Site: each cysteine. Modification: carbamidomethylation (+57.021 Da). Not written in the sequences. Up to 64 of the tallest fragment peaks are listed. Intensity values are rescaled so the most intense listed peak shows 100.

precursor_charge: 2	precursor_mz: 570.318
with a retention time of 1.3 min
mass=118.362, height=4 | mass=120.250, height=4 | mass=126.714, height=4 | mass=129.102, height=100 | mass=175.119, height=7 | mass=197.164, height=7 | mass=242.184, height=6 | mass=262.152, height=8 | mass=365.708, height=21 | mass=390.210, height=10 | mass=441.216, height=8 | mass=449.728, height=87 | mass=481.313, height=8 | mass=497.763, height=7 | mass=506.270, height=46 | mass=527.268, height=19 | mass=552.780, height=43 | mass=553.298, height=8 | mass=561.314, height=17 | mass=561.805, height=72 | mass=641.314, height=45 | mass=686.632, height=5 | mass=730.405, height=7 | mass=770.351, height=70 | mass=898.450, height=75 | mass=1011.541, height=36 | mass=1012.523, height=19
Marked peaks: y1 (175.12), y2 (262.15), y3 (390.21), y4 (527.27), y5 (641.31), y6 (770.35), y7 (898.45), y7²⁺ (449.73), y8 (1011.54), y8²⁺ (506.27), b2 (242.18), y7-NH3²⁺ (441.22), y8-NH3²⁺ (497.76), b4-H2O (481.31), p-H2O²⁺ (561.31), p-NH3²⁺ (561.81)
Interpretation: KLKENHQSR (confidence 0.99)
Theoretical neutral mass: 1138.6207 Da; Backbone bonds with an ion: 8 of 8; Observed mass: 1138.621 Da

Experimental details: Sample from Homo sapiens. The sample: strain: HCC1143; material: cells; extract: HLA class I bound peptides (immunoprecipitation); method: Q Exactive. Precursors were fragmented using HCD.